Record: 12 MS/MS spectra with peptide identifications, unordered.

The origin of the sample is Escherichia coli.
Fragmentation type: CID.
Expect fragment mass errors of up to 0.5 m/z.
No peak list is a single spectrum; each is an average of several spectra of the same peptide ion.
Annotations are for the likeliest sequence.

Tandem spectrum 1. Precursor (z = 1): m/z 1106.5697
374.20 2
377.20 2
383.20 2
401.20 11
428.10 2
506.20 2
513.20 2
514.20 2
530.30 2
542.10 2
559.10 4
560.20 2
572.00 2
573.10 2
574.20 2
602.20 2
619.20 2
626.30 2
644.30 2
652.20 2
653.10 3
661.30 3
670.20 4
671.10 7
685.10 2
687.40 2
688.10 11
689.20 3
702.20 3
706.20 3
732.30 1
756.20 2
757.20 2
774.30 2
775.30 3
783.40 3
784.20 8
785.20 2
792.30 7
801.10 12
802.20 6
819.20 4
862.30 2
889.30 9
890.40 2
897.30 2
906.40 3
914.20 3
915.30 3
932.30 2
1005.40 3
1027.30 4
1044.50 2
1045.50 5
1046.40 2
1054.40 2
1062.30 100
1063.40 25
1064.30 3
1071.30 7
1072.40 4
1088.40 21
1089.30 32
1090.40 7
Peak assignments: 401.20 y3, 428.10 b4-H2O, 688.10 b6-H2O, 689.20 b6-H2O 13C, 889.30 y7-NH3, 890.40 y7-NH3 13C, 1088.40 parent-H2O
Match: TVNMMELIR
Certainty: 0.99
Other possibilities: none
Protein match: ATP synthase subunit beta (atpD, P0ABB4)

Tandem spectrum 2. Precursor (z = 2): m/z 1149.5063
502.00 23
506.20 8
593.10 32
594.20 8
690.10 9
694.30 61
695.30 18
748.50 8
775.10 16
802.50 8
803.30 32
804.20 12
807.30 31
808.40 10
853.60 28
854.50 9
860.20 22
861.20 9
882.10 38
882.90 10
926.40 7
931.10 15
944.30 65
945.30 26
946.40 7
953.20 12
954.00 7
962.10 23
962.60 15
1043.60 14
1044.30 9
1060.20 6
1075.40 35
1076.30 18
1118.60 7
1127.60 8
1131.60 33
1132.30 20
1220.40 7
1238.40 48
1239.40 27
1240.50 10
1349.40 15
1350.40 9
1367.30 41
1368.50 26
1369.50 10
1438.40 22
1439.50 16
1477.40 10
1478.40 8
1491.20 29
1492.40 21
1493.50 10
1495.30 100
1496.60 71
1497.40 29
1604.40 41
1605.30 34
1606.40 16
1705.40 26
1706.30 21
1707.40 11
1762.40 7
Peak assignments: 506.20 y4, 593.10 y5 or b5, 690.10 b6, 694.30 y6, 695.30 y6 13C, 748.50 y13^2, 775.10 a7, 803.30 b7, 804.20 b7 13C, 807.30 y7, 808.40 y7 13C, 853.60 y15^2 or b15^2, 860.20 b8, 861.20 b8 13C, 882.10 y16^2, 926.40 y8-H2O, 931.10 b9, 944.30 y8, 945.30 y8 13C, 962.10 y17^2, 1043.60 y18^2, 1060.20 b10, 1075.40 y9, 1076.30 y9 13C, 1220.40 y10-H2O, 1238.40 y10, 1239.40 y10 13C, 1349.40 y11-H2O, 1350.40 y11-H2O 13C, 1367.30 y11, 1368.50 y11 13C, 1438.40 y12, 1439.50 y12 13C, 1477.40 y13-H2O, 1491.20 b13, 1495.30 y13, 1604.40 b14, 1605.30 b14 13C, 1705.40 b15 or y15
Match: Q[Gln->pyro-Glu]TYC[Carbamidomethyl]GPIGAEYMHITSTEEK
Certainty: 0.99
Other possibilities: none
Protein match: 2-oxoglutarate dehydrogenase E1 component (sucA, P0AFG3)

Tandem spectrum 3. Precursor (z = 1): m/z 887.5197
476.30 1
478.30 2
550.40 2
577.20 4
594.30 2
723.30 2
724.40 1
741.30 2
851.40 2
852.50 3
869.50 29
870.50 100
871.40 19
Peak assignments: 869.50 parent-H2O, 870.50 parent-NH3
Match: QGLLTVEK
Certainty: 0.90
Other possibilities: none
Protein match: Aconitate hydratase B (acnB, P36683)

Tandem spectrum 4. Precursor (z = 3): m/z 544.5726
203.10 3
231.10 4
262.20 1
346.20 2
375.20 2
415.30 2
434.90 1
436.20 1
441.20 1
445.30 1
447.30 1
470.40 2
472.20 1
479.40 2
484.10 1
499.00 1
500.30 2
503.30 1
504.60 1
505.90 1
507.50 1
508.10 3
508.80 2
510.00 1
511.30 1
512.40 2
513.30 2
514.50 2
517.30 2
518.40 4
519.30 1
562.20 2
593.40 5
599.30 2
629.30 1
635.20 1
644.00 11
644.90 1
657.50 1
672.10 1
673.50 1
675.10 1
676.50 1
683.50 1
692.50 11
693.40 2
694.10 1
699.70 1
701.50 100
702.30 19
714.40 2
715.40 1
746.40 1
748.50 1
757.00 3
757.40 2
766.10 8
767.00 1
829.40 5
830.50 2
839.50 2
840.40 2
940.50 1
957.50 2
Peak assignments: 203.10 a2, 231.10 b2, 470.40 y8-H2O^2, 479.40 y8^2, 512.40 y4, 562.20 b5, 593.40 y10^2, 644.00 y11^2, 692.50 y12-H2O^2, 701.50 y12^2, 757.00 y13-H2O^2, 766.10 y13^2, 829.40 y7, 830.50 y7 13C, 957.50 y8
Match: TEDTDLQDDSHIDK
Certainty: 0.99
Other possibilities: none
Protein match: Na(+)/H(+) antiporter NhaB (nhaB, P0AFA7)

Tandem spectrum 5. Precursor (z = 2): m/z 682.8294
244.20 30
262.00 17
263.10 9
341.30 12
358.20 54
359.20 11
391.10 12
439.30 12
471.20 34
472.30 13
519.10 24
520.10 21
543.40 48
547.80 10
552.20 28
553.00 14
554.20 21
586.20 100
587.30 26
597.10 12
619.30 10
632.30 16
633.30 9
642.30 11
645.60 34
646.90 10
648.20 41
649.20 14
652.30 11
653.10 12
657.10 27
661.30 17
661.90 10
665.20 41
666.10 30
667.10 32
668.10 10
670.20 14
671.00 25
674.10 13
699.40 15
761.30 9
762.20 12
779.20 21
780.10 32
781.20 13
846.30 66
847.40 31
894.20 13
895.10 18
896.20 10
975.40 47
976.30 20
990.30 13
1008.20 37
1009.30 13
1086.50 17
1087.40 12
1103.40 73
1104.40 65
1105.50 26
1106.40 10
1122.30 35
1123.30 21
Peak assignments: 244.20 y2, 262.00 b2, 358.20 y3, 359.20 y3 13C, 471.20 y4, 472.30 y4 13C, 519.10 b4, 552.20 y9^2, 586.20 y5, 587.30 y5 13C, 632.30 y10^2, 648.20 b5-H2O, 649.20 b5-H2O 13C, 699.40 y6, 761.30 b6-H2O, 762.20 b6-NH3, 779.20 b6, 846.30 y7, 847.40 y7 13C, 894.20 b7, 975.40 y8, 976.30 y8 13C, 990.30 b8-NH3, 1103.40 y9
Match: TC[Carbamidomethyl]QEFIDLNPK
Certainty: 0.99
Other possibilities: none
Protein match: Acid stress chaperone HdeB (hdeB, P0AET2)

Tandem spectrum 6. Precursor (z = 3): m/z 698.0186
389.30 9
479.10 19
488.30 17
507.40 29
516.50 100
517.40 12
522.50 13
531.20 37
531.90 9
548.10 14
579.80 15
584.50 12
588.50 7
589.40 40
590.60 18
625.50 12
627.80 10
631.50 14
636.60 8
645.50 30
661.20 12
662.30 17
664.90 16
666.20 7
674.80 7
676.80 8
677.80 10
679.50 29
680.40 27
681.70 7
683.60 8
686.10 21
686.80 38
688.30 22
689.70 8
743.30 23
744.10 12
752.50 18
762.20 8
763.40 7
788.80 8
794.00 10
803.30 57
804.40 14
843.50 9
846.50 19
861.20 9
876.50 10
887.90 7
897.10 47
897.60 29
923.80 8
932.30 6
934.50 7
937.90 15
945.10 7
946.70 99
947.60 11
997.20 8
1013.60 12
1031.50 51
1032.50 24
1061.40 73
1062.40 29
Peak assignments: 389.30 y4, 488.30 y5, 516.50 y10^2, 531.20 b9^2, 579.80 b10^2, 589.40 y6, 590.60 y6 13C, 631.50 y17^3, 645.50 b11^2, 661.20 y12^2, 686.80 b12-H2O^2, 752.50 b13^2, 788.80 y14^2, 794.00 b14-H2O^2, 803.30 y8, 804.40 y8 13C, 843.50 b15-H2O^2, 846.50 y15^2, 887.90 y16-H2O^2, 897.10 y16^2, 932.30 b8, 934.50 y9, 945.10 b17^2, 946.70 y17^2, 997.20 y18^2, 1031.50 y10, 1032.50 y10 13C, 1061.40 b9, 1062.40 b9 13C
Match: VTVTDKQC[Carbamidomethyl]EPMTITVNAGK
Certainty: 0.99
Other possibilities: none
Protein match: Iron uptake system component EfeO (efeO, P0AB24)

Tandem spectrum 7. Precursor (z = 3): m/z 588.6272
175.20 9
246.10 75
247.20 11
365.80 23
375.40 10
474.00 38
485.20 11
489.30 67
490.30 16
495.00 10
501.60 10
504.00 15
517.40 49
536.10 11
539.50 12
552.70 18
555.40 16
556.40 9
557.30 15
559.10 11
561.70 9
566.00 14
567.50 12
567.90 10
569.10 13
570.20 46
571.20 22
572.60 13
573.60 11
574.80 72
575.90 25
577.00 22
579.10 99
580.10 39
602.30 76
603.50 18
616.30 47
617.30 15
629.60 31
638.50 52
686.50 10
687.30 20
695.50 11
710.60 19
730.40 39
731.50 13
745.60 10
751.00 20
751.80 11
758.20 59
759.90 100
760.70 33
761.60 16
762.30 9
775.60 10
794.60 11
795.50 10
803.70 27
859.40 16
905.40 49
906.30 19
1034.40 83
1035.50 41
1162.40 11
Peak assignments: 175.20 y1, 246.10 y2, 365.80 y6^2, 474.00 y12^3, 489.30 y4, 490.30 y4 13C, 504.00 y8^2, 536.10 y14^3, 539.50 y9^2, 574.80 y10^2, 602.30 y5, 616.30 b6, 617.30 b6 13C, 638.50 b12^2, 686.50 b13-H2O^2, 687.30 b7, 695.50 b13^2, 710.60 y12^2, 730.40 y6, 731.50 y6 13C, 751.00 b14-H2O^2, 758.20 b8, 759.90 b14^2, 803.70 y14^2, 859.40 y7, 905.40 b9, 906.30 b9 13C, 1034.40 b10, 1035.50 b10 13C, 1162.40 b11
Match: SAADRDAAFEKINEAR
Certainty: 0.99
Other possibilities: none
Protein match: Outer membrane protein TolC (tolC, P02930)

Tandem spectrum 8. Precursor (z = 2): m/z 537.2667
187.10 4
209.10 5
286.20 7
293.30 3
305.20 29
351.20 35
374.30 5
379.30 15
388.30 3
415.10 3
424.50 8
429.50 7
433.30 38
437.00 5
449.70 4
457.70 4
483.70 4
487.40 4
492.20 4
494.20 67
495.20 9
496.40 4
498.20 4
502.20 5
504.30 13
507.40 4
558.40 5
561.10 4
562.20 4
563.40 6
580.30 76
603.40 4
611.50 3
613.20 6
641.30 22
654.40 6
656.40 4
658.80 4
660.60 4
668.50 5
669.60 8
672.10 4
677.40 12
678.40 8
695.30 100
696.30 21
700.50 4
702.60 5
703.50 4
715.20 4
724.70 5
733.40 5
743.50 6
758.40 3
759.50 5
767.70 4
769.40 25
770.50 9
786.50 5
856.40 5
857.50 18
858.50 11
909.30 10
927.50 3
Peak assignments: 209.10 b2, 305.20 y3, 351.20 a4, 379.30 b4, 433.30 y4, 494.20 b5, 495.20 b5 13C, 580.30 y5, 641.30 b6, 677.40 y6-H2O, 695.30 y6, 696.30 y6 13C, 769.40 b7, 770.50 b7 13C, 856.40 b8, 927.50 b9
Match: Q[Gln->pyro-Glu]PGLDFQSAK
Certainty: 0.99
Other possibilities: none
Protein match: Protein translocase subunit SecY (secY, P0AGA2)

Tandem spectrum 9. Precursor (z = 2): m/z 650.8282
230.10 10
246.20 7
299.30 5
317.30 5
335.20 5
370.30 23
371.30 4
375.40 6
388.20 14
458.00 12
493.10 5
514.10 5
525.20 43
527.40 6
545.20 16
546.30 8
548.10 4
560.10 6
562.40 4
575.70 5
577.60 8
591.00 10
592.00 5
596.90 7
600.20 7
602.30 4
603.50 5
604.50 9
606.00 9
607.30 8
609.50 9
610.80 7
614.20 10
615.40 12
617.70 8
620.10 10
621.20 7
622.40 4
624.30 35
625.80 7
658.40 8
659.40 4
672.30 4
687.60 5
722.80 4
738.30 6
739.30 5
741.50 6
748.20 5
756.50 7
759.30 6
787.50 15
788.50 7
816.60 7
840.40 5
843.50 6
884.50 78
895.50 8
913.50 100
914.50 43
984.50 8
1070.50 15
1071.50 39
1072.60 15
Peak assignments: 230.10 b2, 246.20 y2, 370.30 b4-H2O, 371.30 b4-H2O 13C, 388.20 b4, 525.20 b6-NH3, 545.20 y5, 546.30 y5 13C, 658.40 y6, 659.40 y6 13C, 738.30 b8-H2O, 756.50 b8, 759.30 y7, 843.50 b9, 895.50 y9-H2O, 913.50 y9, 914.50 y9 13C, 984.50 y10, 1071.50 y11, 1072.60 y11 13C
Match: TQSAPGTLSPDAR
Certainty: 0.99
Other possibilities: none
Protein match: Deferrochelatase (efeB, P31545)

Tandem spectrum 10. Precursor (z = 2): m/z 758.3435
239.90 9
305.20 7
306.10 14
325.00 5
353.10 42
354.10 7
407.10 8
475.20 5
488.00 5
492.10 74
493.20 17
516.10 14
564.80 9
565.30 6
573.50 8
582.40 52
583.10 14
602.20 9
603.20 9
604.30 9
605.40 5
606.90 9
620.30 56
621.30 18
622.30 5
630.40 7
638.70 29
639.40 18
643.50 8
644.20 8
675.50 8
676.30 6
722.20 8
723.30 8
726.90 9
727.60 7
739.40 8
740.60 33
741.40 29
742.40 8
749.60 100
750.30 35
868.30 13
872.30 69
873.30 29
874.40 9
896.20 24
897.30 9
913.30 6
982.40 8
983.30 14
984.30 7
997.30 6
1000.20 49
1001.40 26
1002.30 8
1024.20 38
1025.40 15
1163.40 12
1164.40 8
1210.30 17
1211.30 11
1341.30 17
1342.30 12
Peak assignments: 239.90 b2, 306.10 y2, 325.00 a3, 353.10 b3, 354.10 b3 13C, 475.20 y3-NH3, 488.00 a4, 492.10 y3, 493.20 y3 13C, 516.10 b4, 582.40 y8^2, 602.20 y4-H2O, 603.20 y4-NH3, 620.30 y4, 621.30 y4 13C, 638.70 y9^2, 644.20 b5, 749.60 parent-H2O^2, 750.30 parent-NH3^2, 868.30 a7, 872.30 y6, 873.30 y6 13C, 896.20 b7, 897.30 b7 13C, 982.40 y7-H2O, 983.30 y7-NH3, 984.30 y7-NH3 13C, 1000.20 y7, 1024.20 b8, 1163.40 y8, 1164.40 y8 13C, 1210.30 b9, 1211.30 b9 13C, 1341.30 b10, 1342.30 b10 13C
Match: Q[Gln->pyro-Glu]QLYQDHQWMR
Certainty: 0.99
Other possibilities: none
Protein match: Respiratory nitrate reductase 1 alpha chain (narG, P09152)

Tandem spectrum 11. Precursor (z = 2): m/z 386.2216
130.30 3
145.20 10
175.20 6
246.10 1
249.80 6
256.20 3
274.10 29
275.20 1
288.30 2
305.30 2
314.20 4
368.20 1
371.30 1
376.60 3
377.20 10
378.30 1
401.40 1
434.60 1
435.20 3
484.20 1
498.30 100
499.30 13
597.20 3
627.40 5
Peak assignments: 145.20 b2, 175.20 y1, 249.80 y4^2, 256.20 b3-H2O, 274.10 b3, 288.30 y2, 314.20 y5^2, 377.20 parent-H2O^2, 498.30 y4, 499.30 y4 13C, 597.20 b6, 627.40 y5
Match: SGEPLIR
Certainty: 0.99
Other possibilities: none
Protein match: Bifunctional protein PutA (putA, P09546)

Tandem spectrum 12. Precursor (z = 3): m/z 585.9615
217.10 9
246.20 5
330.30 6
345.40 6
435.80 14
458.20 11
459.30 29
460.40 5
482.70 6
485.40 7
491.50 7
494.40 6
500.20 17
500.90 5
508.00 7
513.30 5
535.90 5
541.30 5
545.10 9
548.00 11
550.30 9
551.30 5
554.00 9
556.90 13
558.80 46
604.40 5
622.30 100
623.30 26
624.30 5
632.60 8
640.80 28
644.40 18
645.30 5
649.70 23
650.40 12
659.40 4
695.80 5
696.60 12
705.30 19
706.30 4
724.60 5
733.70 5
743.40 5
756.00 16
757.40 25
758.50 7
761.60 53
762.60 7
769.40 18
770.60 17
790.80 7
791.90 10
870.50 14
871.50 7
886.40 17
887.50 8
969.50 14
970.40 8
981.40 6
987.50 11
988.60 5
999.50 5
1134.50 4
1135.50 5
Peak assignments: 217.10 b2, 246.20 y2, 330.30 b3, 435.80 y7^2, 458.20 b4, 459.30 y4, 460.40 y4 13C, 494.40 b8^2, 500.20 y8^2, 548.00 y9-H2O^2, 556.90 y9^2, 558.80 b9-H2O^2, 604.40 y5-H2O, 622.30 y5, 623.30 y5 13C, 644.40 b5, 645.30 b5 13C, 649.70 y10^2 or b10^2, 756.00 b12^2, 757.40 b6, 758.50 b6 13C, 761.60 y12-H2O^2, 769.40 y6, 870.50 y7, 871.50 y7 13C, 886.40 b7, 887.50 b7 13C, 969.50 b8-H2O, 970.40 b8-H2O 13C, 987.50 b8, 988.60 b8 13C, 999.50 y8, 1134.50 b9
Match: SELQWLETFYNVAR
Certainty: 0.99
Other possibilities: none
Protein match: Biotin sulfoxide reductase (bisC, P20099)